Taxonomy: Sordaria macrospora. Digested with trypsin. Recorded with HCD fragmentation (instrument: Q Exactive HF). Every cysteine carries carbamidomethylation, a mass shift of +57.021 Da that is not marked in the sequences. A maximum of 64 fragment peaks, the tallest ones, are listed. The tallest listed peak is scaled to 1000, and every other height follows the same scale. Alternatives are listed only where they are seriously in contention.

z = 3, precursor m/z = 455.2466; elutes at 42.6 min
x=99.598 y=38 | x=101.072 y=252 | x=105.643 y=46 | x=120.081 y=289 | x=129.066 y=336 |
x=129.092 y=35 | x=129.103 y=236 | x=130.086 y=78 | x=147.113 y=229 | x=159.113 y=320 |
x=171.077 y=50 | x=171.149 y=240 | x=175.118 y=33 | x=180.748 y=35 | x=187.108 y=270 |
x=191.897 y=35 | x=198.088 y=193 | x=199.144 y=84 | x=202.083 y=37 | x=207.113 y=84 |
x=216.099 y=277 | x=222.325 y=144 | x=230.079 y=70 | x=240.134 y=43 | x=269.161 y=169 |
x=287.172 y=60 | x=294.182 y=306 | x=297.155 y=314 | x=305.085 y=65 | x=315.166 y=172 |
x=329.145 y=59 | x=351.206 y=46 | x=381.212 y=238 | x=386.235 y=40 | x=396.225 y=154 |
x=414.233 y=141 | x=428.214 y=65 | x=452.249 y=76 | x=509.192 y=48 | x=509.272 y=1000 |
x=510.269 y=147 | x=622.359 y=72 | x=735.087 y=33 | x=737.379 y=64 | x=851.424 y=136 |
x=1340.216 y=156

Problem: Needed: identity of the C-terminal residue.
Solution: Lysine (K)

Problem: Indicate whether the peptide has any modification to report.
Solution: Nope.

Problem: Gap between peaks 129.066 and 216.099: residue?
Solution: Spacing 87.033 -> serine (S), residue mass 87.032.

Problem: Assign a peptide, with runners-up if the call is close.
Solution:
- GASVVVNDLGASFK (99%)

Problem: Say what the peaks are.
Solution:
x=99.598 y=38 unknown | x=101.072 y=252 a2 | x=105.643 y=46 unknown | x=120.081 y=289 Imm-F | x=129.066 y=336 b2 |
x=129.092 y=35 unknown | x=129.103 y=236 y1-H2O | x=130.086 y=78 y1-NH3 | x=147.113 y=229 y1 | x=159.113 y=320 internal SV-CO |
x=171.077 y=50 unknown | x=171.149 y=240 internal VV-CO | x=175.118 y=33 unknown | x=180.748 y=35 unknown | x=187.108 y=270 internal SV |
x=191.897 y=35 unknown | x=198.088 y=193 b3-H2O | x=199.144 y=84 internal VV | x=202.083 y=37 internal ND-CO | x=207.113 y=84 unknown |
x=216.099 y=277 b3 | x=222.325 y=144 unknown | x=230.079 y=70 internal ND | x=240.134 y=43 unknown | x=269.161 y=169 unknown |
x=287.172 y=60 a4 | x=294.182 y=306 y2 | x=297.155 y=314 b4-H2O | x=305.085 y=65 unknown | x=315.166 y=172 b4 |
x=329.145 y=59 internal VND | x=351.206 y=46 unknown | x=381.212 y=238 y3 | x=386.235 y=40 unknown | x=396.225 y=154 b5-H2O |
x=414.233 y=141 b5 | x=428.214 y=65 internal VVND | x=452.249 y=76 y4 | x=509.192 y=48 unknown | x=509.272 y=1000 y5 |
x=510.269 y=147 unknown | x=622.359 y=72 y6 | x=735.087 y=33 unknown | x=737.379 y=64 y7 | x=851.424 y=136 y8 |
x=1340.216 y=156 unknown

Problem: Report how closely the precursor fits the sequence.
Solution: Theoretical m/z 455.2454; mass error +2.7 ppm.

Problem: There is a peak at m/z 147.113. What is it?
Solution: For m/z 147.113, the assignment is y1: the last residue (K), charge 1+.

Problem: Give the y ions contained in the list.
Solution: y1, y2, y3, y4, y5, y6, y7 and y8.

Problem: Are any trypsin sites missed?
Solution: No missed sites.